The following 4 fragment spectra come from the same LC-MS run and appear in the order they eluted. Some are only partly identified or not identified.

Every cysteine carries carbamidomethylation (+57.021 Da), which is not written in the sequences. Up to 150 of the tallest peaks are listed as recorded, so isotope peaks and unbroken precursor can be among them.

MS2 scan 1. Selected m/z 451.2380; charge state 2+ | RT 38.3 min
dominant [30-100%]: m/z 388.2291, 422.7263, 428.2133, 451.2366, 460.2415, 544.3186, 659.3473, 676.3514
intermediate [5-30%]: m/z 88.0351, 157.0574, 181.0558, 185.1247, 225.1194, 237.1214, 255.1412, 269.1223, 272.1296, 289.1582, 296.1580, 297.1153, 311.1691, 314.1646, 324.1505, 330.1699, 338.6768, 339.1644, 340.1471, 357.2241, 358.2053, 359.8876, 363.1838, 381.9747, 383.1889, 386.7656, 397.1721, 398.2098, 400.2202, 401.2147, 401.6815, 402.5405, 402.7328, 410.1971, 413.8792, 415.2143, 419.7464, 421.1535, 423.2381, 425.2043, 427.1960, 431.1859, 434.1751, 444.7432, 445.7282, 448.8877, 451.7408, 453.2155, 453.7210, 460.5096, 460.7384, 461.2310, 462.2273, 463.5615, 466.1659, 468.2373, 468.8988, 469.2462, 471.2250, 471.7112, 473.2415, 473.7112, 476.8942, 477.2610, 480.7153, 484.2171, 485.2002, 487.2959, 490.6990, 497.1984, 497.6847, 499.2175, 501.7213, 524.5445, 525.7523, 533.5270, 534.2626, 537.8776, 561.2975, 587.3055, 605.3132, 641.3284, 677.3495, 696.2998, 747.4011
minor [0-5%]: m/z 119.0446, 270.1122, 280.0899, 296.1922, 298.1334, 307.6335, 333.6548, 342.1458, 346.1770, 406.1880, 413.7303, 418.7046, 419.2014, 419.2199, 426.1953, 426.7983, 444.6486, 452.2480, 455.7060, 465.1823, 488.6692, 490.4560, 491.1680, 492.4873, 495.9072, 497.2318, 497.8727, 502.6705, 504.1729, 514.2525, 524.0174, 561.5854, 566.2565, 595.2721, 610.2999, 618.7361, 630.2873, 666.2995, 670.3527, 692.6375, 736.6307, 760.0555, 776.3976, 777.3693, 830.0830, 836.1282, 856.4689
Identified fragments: 225.1194 -> b2-H2O; 272.1296 -> y2-NH3; 289.1582 -> y2; 330.1699 -> a3; 340.1471 -> b3-H2O; 388.2291 -> y3; 397.1721 -> b4-H2O; 451.2366 -> prec²⁺; 451.7408 -> prec²⁺ M+1; 487.2959 -> y4; 514.2525 -> b5; 544.3186 -> y5; 641.3284 -> y6-H2O; 659.3473 -> y6
Candidate peptides:
* ELDGVVNR, secure, 99%
Bond coverage: 5 of 7

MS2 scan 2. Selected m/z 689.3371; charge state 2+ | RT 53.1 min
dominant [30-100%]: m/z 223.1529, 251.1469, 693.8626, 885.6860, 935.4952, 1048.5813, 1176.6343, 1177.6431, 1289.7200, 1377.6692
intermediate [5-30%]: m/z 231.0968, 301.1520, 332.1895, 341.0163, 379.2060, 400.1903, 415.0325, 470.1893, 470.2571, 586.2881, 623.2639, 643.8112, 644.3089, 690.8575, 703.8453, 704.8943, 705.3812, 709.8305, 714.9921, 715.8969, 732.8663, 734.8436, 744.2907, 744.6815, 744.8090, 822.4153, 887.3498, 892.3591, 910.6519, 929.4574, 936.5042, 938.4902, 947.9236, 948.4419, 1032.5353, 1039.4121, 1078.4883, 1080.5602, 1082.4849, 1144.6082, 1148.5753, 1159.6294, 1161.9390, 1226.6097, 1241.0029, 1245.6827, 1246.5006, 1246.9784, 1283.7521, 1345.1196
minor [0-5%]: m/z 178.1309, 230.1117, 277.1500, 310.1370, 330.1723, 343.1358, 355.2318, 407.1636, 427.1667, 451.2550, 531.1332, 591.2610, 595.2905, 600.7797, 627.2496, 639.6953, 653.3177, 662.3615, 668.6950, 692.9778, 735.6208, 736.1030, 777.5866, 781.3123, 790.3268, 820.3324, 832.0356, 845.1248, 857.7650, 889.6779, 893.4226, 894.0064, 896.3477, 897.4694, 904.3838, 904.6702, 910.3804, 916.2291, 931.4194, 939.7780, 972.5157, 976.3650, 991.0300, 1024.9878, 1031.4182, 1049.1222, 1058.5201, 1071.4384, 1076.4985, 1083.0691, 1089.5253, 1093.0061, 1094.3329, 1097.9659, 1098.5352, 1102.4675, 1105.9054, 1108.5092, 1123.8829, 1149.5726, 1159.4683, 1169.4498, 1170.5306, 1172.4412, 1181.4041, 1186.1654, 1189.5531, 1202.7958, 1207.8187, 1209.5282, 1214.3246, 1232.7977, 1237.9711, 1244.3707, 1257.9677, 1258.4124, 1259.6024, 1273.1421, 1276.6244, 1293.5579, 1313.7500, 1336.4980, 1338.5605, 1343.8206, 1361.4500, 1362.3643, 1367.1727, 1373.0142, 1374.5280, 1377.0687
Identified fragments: 230.1117 -> b2; 301.1520 -> b3; 1148.5753 -> y10; 1149.5726 -> y10 M+1; 1259.6024 -> y11-NH3; 1276.6244 -> y11; 1377.6692 -> prec
Candidate peptides:
* TQAALLESMEER, uncertain, 60%
* something unlisted, uncertain, 40%

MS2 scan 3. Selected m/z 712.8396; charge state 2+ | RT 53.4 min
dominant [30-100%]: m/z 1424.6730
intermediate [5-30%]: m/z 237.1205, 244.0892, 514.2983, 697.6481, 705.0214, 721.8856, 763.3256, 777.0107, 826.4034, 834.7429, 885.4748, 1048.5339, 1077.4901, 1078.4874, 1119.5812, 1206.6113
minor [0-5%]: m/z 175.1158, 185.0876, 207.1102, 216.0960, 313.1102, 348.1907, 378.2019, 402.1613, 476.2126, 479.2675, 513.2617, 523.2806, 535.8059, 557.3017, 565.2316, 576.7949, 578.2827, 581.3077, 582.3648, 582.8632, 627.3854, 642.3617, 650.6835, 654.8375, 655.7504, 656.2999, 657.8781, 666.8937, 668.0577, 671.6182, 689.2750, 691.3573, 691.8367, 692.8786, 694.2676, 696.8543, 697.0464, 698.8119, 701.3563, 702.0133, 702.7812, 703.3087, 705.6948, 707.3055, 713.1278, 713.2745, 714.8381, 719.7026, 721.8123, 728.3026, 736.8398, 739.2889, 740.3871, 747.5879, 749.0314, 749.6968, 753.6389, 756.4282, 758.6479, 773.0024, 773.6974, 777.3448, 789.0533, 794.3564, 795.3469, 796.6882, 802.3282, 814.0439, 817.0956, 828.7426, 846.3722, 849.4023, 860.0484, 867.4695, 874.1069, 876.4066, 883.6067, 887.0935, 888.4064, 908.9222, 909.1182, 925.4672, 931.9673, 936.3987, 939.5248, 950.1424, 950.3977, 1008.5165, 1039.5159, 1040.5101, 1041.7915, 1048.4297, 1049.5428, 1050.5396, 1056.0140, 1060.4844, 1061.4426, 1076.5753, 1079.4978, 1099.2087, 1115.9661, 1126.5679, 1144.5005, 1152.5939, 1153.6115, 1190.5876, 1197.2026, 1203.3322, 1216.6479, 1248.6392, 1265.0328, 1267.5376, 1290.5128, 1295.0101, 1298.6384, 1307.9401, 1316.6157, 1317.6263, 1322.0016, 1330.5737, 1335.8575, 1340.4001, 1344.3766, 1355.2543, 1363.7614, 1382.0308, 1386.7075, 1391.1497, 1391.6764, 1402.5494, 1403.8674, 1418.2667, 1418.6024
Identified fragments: 175.1158 -> y1; 207.1102 -> a2; 348.1907 -> b3; 763.3256 -> y6; 876.4066 -> y7; 888.4064 -> b8-NH3; 1077.4901 -> y9; 1078.4874 -> y9 M+1; 1079.4978 -> y9 M+2; 1190.5876 -> y10; 1424.6730 -> prec
Candidate peptides:
* SFISNLQDSEER, probable, 90%
Bond coverage: 5 of 11

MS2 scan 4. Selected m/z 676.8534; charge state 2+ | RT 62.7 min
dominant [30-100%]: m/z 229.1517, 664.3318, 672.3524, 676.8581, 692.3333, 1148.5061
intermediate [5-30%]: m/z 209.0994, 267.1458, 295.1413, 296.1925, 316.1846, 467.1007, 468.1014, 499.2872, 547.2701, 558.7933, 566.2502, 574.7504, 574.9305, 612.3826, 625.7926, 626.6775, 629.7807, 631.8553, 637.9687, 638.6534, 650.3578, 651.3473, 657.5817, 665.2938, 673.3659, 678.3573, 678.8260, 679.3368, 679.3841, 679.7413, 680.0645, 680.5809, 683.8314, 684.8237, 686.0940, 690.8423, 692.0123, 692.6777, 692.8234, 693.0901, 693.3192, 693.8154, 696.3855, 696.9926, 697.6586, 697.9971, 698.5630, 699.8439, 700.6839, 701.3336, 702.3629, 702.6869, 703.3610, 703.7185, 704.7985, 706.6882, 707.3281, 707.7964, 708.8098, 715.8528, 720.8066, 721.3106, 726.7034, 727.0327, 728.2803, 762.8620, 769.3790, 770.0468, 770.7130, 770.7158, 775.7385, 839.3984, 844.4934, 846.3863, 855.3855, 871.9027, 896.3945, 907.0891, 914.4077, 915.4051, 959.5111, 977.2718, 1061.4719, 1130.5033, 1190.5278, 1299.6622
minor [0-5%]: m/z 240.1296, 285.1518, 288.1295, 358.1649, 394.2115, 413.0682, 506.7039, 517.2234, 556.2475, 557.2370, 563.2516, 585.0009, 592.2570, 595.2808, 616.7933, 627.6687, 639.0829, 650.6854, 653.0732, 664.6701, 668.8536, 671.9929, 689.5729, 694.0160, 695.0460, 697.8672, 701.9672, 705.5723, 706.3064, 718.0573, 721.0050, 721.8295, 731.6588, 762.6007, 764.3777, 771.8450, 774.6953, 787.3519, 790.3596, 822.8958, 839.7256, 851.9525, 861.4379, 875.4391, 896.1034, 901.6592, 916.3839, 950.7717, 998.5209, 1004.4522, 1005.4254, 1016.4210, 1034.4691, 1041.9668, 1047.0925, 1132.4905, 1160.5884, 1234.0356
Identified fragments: 267.1458 -> a2; 295.1413 -> b2; 394.2115 -> b3; 547.2701 -> y5; 676.8581 -> prec²⁺; 959.5111 -> y9
Candidate peptides:
* FFVVDVVTDPSK, probable, 90%
Bond coverage: 3 of 11

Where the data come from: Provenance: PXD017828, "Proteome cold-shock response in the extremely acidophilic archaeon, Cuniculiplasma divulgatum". Sample: Cuniculiplasma divulgatum. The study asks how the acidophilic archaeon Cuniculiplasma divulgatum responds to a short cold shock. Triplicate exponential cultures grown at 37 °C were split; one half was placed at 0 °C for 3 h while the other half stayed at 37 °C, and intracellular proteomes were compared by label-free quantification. Experimental condition: strain: S5 (JCM 30642T); material: cells; medium: modified DSMZ medium 88. Cleaved with trypsin.